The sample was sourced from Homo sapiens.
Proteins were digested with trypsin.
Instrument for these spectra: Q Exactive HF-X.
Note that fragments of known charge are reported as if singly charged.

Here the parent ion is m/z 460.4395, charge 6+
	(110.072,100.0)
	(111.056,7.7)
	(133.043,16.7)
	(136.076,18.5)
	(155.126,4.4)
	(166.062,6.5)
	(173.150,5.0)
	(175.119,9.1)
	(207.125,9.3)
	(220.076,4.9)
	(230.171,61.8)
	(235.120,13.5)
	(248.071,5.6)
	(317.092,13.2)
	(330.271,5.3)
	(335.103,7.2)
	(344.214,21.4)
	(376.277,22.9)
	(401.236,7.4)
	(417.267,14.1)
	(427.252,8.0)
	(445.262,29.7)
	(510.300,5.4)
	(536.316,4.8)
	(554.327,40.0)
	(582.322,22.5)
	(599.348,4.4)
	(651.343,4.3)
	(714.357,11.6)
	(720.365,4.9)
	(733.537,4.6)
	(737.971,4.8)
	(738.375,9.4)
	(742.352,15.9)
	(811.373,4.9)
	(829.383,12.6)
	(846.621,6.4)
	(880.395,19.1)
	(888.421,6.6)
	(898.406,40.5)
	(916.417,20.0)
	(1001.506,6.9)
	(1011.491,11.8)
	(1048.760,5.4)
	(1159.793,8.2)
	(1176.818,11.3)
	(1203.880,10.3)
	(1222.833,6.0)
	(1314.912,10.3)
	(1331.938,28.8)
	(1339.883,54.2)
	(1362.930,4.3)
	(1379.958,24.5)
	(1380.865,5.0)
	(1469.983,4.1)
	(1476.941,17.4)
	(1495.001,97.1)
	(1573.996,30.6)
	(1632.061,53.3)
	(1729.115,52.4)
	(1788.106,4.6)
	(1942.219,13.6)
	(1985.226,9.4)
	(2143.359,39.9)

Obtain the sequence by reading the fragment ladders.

Neutral mass 2756.593 Da (precursor m/z 460.4395, 6+).

y ions read from the C-terminal end; the starting point is water plus a proton (19.018):
y1 376.277: +357.259 = K(+229.16)
y2 733.537: +357.260 = K(+229.16)
y3 846.621: +113.084 = L/I
y4 1203.880: +357.259 = K(+229.16)
y5 1331.938: +128.058 = Q
y6 1495.001: +163.063 = Y
y7 1632.061: +137.060 = H
y8 1729.115: +97.054 = P
The whole peptide (MH+) lies 1028.49 above the last y ion, matching a stretch of undetermined residues

We read the b series from the N-terminus, starting from a proton (1.007):
b1 344.214: +343.207 = N with the terminal +229.16
b2 445.262: +101.048 = T
b3 582.322: +137.060 = H
b4 742.352: +160.030 = C(+57.02)
b5 829.383: +87.031 = S
b6 916.417: +87.034 = S

Joining the ladders at b 916.417 and y 1729.115: 113.08 = L/I

The matched peptide reads (tmt)-NTHC(cam)SSLPHYQK(tmt)LK(tmt)K(tmt) and has a calculated mass of 2756.593 Da. Caveat: nothing in these steps tells L from I.

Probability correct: 99%
Peak annotations: 110.072 Imm-H; 133.043 Imm-C(cam); 136.076 Imm-Y; 207.125 internal-PH-CO; 220.076 internal-C(cam)S-CO; 230.171 whole tag; 235.120 internal-PH; 248.071 internal-C(cam)S; 317.092 internal-C(cam)SS-H2O; 335.103 internal-C(cam)SS; 344.214 b1; 376.277 y1; 417.267 a2; 427.252 b2-H2O; 445.262 b2; 554.327 a3; 582.322 b3; 714.357 a4; 733.537 y2; 742.352 b4; 811.373 b5-H2O; 829.383 b5; 846.621 y3; 888.421 a6; 898.406 b6-H2O; 916.417 b6; 1011.491 b7-H2O; 1203.880 y4; 1314.912 y5-NH3; 1331.938 y5; 1495.001 y6; 1632.061 y7; 1729.115 y8